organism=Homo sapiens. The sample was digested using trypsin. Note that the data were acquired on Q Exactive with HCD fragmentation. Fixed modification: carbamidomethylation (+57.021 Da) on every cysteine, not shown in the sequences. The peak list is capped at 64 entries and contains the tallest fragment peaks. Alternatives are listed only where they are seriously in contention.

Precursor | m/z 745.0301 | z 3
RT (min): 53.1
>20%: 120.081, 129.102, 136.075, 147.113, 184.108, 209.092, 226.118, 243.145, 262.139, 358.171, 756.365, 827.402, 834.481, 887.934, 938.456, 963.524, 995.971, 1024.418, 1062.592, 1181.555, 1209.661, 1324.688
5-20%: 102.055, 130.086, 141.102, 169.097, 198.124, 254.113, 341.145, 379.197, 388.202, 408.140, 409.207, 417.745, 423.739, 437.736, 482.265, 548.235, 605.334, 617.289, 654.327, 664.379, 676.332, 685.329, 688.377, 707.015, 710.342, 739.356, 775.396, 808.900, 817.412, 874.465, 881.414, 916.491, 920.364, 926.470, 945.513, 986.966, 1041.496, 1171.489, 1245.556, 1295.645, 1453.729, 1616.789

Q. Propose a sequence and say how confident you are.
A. NKDTGTYEDFVEGLRVFDK
Certainty: almost certain, 99%
Other candidates: none

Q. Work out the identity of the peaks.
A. 102.06 imm E, 120.08 imm F, 129.10 y1-H2O+, 130.09 y1-NH3+, 136.08 imm Y, 147.11 y1+, 226.12 b2-NH3+, 243.15 b2+, 262.14 y2+, 341.15 b3-NH3+, 358.17 b3+, 408.14 YED internal, 409.21 y3+, 417.75 y7++, 482.27 y8++, 605.33 y10++, 617.29 b6+, 664.38 y5+, 707.02 y18+++, 739.36 p-NH3+++, 808.90 y13++, 834.48 y7+, 887.93 y15++, 938.46 y16++, 945.51 y8-H2O+, 963.52 y8+, 986.97 y17-H2O++, 995.97 y17++, 1024.42 b9+, 1062.59 y9+, 1171.49 b10+, 1209.66 y10+, 1324.69 y11+, 1453.73 y12+, 1616.79 y13+